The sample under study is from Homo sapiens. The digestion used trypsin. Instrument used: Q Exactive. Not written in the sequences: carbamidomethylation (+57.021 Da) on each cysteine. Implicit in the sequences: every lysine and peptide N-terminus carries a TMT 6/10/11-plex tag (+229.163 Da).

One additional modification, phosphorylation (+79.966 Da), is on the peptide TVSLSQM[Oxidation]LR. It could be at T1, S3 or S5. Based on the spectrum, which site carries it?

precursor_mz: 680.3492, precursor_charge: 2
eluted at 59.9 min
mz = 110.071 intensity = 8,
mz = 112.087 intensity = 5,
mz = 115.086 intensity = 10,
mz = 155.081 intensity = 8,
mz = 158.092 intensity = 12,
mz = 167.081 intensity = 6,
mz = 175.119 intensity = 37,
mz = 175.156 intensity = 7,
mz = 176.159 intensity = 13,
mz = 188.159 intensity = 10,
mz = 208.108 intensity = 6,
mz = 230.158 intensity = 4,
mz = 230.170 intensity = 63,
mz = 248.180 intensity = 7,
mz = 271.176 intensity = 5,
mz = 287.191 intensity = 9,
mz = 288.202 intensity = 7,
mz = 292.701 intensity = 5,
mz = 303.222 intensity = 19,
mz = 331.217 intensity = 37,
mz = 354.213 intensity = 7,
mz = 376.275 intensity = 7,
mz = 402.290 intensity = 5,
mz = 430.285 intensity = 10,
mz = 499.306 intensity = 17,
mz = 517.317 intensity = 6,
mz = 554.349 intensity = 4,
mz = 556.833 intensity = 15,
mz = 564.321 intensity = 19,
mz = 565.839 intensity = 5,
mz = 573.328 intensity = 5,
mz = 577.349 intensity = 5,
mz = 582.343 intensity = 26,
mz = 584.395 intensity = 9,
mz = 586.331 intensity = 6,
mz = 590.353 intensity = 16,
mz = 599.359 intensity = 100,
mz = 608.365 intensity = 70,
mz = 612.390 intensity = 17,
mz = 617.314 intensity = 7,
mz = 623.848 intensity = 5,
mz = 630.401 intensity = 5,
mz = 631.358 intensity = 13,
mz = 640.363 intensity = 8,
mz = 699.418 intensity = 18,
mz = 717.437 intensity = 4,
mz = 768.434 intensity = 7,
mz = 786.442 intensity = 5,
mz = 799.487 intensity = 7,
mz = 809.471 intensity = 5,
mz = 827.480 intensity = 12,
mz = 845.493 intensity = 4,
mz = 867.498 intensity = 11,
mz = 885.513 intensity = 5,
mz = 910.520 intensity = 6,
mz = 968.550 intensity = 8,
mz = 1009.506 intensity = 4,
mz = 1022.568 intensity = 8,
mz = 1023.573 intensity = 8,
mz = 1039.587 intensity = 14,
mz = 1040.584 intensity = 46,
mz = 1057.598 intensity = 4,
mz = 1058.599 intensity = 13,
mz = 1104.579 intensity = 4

Site assignment: S5 (TVSLS[Phospho]QM[Oxidation]LR). b3 at 517.317 and b4 at 630.401 will fit S5 but will not fit S3. Evidence: b1 at 331.217, b2 at 430.285 and b3 at 517.317. Fits S5. Does not fit T1.

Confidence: 95%
Fragment ions: 112.09: imm R-17, 158.09: y1-17, 175.12: y1, 230.17: tag ion, 271.18: y2-17, 288.20: y2, 303.22: a1, 331.22: b1, 402.29: a2, 430.29: b2, 499.31: b3-18, 517.32: b3, 612.39: b4-18, 630.40: b4, 631.36: precursor-98^2, 699.42: b5-98, 827.48: b6-98